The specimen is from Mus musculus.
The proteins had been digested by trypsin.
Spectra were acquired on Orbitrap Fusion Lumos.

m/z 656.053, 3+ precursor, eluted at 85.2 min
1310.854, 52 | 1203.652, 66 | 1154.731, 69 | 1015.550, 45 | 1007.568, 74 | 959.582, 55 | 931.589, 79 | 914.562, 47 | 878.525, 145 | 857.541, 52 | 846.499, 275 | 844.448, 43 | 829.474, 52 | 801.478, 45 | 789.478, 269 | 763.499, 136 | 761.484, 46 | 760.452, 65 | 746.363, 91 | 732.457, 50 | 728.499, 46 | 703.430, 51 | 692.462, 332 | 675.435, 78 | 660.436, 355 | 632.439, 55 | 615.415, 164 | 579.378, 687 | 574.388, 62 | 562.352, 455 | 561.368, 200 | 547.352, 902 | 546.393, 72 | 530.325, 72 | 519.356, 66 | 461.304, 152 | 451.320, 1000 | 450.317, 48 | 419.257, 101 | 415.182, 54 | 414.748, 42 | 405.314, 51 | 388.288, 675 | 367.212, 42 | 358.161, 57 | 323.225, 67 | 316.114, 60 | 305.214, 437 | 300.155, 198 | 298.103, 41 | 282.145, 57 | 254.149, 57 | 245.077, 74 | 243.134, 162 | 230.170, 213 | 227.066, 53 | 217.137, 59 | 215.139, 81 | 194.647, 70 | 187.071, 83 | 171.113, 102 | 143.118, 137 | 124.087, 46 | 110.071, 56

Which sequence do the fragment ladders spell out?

The precursor at m/z 656.053, charge 3+, has a neutral mass of 1965.137 Da.

y ions read from the C-terminal end; the starting point is water plus a proton (19.018):
y1 451.320: +432.302 = K(+304.21)
y2 579.378: +128.058 = Q
y3 692.462: +113.084 = L/I
y4 763.499: +71.037 = A
y5 878.525: +115.026 = D
y6 1007.568: +129.043 = E
From the last y ion to the whole peptide (MH+): 958.58 = a gap, not read here

Reading the b ions from the N-terminus, with a proton (1.007) as the start:
b2 547.352: +546.345 = possibly K(+304.21) + N
b3 660.436: +113.084 = L/I
b4 789.478: +129.042 = E
b5 846.499: +57.021 = G
b6 959.582: +113.083 = L/I
b8 1203.652: +244.070 = possibly D + E, or M(+15.99) + P

What the steps support is (546.345 Da)LEGLEDALQK[+304.2071]; they leave the rest open. Each L may be isoleucine.

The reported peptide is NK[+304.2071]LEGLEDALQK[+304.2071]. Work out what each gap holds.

NK[+304.2071] weighs 546.345, for the gap of 546.345.
Its calculated mass is 1965.139 Da, and the precursor gives 1965.137.

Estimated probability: 0.99
Peak assignments:
143.12 → int. GL-CO
171.11 → int. GL
187.07 → int. EG
215.14 → int. LE-CO
227.07 → int. ED-H2O
243.13 → int. LE
245.08 → int. ED
282.15 → int. LEG-H2O
298.10 → int. EDA-H2O
300.16 → int. LEG
305.21 → whole tag
316.11 → int. EDA
358.16 → int. LED
414.75 → b5-H2O^2
415.18 → int. GLED
451.32 → y1
519.36 → a2
530.33 → b2-NH3
546.39 → int. K[+304.2071]L
547.35 → b2
561.37 → y2-H2O
562.35 → y2-NH3
579.38 → y2
632.44 → a3
660.44 → b3
675.44 → y3-NH3
692.46 → y3
732.46 → int. K[+304.2071]LEG
761.48 → a4
763.50 → y4
789.48 → b4
829.47 → b5-NH3
846.50 → b5
878.53 → y5
931.59 → a6
959.58 → b6
1007.57 → y6
1203.65 → b8